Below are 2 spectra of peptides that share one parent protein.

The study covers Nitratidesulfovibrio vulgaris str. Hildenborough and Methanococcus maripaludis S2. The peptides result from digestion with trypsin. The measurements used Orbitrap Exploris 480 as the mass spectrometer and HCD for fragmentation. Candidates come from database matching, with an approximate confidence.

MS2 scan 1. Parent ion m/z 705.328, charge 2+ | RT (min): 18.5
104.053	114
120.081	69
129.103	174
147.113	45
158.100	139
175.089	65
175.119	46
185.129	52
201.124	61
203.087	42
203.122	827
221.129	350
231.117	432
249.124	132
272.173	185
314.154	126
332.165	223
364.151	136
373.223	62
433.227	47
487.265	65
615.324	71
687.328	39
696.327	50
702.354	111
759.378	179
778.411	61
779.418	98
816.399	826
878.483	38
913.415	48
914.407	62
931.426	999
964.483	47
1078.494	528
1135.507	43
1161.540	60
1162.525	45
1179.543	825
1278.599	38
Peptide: MVTFDGGSQNTPR (prob. 99%)
Explained peaks:
imm(M) 104.05
imm(F) 120.08
y1 175.12
int(VT) 201.12
a2 203.12
int(TF-CO) 221.13
b2 231.12
int(TF) 249.12
y2 272.17
b3-H2O 314.15
b3 332.17
int(TFD) 364.15
y3 373.22
y4 487.27
y5 615.32
parent-H2O²⁺ 696.33
y6 702.35
y7 759.38
y8 816.40
y9-H2O 913.42
y9-NH3 914.41
y9 931.43
y10 1078.49
y11-H2O 1161.54
y11-NH3 1162.53
y11 1179.54

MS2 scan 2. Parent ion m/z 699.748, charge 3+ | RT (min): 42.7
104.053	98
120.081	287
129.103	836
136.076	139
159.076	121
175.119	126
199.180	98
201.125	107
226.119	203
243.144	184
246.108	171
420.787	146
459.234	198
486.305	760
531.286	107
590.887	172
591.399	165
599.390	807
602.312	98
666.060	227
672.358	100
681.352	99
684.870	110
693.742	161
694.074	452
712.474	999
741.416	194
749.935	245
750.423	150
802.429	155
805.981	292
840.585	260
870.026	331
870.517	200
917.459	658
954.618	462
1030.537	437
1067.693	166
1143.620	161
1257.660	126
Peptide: TGSIKDTVDILNKILPLTR (prob. 99%)
Explained peaks:
b2 159.08
y1 175.12
int(SI) 201.13
int(NK) 243.14
b3 246.11
y7²⁺ 420.79
b9²⁺ 459.23
y4 486.31
y10²⁺ 590.89
y5 599.39
b6 602.31
b13-NH3²⁺ 684.87
parent-H2O³⁺ 693.74
parent-NH3³⁺ 694.07
y6 712.47
b14-NH3²⁺ 741.42
b14²⁺ 749.94
b8 802.43
y14²⁺ 805.98
y15²⁺ 870.03
b9 917.46
y8 954.62
b10 1030.54
y9 1067.69
b11 1143.62
b12 1257.66

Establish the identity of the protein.
dolichyl-phosphooligosaccharide-protein glycotransferase (MMP1424, Q6LXC8, Methanococcus maripaludis).

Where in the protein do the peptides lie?
MVTFDGGSQNTPR (553-565), TGSIKDTVDILNKILPLTR (606-624).

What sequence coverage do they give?
The sequence coverage is 32 of 852 residues, equal to 4%.